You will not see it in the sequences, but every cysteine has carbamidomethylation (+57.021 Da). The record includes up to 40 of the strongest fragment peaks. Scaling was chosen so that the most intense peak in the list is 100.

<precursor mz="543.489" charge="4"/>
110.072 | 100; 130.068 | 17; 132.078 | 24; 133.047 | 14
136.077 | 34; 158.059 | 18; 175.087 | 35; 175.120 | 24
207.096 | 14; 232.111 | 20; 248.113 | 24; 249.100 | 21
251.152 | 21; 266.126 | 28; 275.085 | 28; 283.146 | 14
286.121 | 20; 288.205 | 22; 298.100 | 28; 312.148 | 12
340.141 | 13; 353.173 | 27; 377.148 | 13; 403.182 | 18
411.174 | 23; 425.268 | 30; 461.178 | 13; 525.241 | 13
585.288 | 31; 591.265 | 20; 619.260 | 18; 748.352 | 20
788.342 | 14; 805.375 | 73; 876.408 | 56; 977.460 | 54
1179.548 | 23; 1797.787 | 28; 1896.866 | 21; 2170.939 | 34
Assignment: NCVSEHGAHW(+15.99)TAGYCHLR (80%)
Peak assignments:
mz,ion
175.120,y(1)
288.205,y(2)
425.268,y(3)
585.288,y(4)
748.352,y(5)
805.375,y(6)
876.408,y(7)
977.460,y(8)
1179.548,y(9)
1797.787,y(15)
1896.866,y(16)
275.085,b(2)
461.178,b(4)
788.342,y(6)-NH3
2170.939,prec
251.152,int(HL)
266.126,int(HGA)
312.148,int(HW(+15.99)-CO)
340.141,int(HW(+15.99))
403.182,int(HGAH)
110.072,immonium H
136.077,immonium Y

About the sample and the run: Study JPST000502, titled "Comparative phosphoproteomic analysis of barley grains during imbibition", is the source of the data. The sample: organism: Hordeum vulgare; strain: Golden Promise; material: embryo; extract: phosphopeptide enrichment (HAMMOC, titania). The sample was digested using trypsin. The data come from TripleTOF 5600.